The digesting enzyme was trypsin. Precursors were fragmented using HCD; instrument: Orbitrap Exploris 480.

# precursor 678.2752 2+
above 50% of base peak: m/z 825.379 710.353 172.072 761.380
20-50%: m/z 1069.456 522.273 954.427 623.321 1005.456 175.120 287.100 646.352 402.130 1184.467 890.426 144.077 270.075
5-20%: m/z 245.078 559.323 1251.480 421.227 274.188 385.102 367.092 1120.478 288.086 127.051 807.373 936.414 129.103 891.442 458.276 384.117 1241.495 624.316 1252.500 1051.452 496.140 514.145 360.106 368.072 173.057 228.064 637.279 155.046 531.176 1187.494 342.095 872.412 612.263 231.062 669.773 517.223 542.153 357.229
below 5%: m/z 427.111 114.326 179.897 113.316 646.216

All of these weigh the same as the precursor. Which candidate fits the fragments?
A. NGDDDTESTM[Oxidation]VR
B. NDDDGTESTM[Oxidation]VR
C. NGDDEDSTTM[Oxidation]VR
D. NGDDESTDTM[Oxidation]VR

Option C.

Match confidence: almost certain
Interpreted peaks: {"a2+": 144.077, "b2-NH3+": 155.046, "b2+": 172.072, "internal GD": 173.057, "y1+": 175.120, "internal DD": 231.062, "internal DE": 245.078, "b3-NH3+": 270.075, "y2+": 274.188, "b3+": 287.100, "internal GDD": 288.086, "internal DDE-H2O": 342.095, "y3-CH4SO+": 357.229, "internal DDE": 360.106, "b4-H2O+": 384.117, "b4-NH3+": 385.102, "b4+": 402.130, "y3+": 421.227, "y4-CH4SO+": 458.276, "b5-NH3+": 514.145, "y4+": 522.273, "b5+": 531.176, "y5-CH4SO+": 559.323, "y5+": 623.321, "y6-CH4SO+": 646.352, "y6+": 710.353, "y7-CH4SO+": 761.380, "y7-H2O+": 807.373, "y7+": 825.379, "y8-CH4SO+": 890.426, "y8-H2O+": 936.414, "y8+": 954.427, "y9-CH4SO+": 1005.456, "y9-H2O+": 1051.452, "y9+": 1069.456, "y10-CH4SO+": 1120.478, "y10+": 1184.467, "y11+": 1241.495}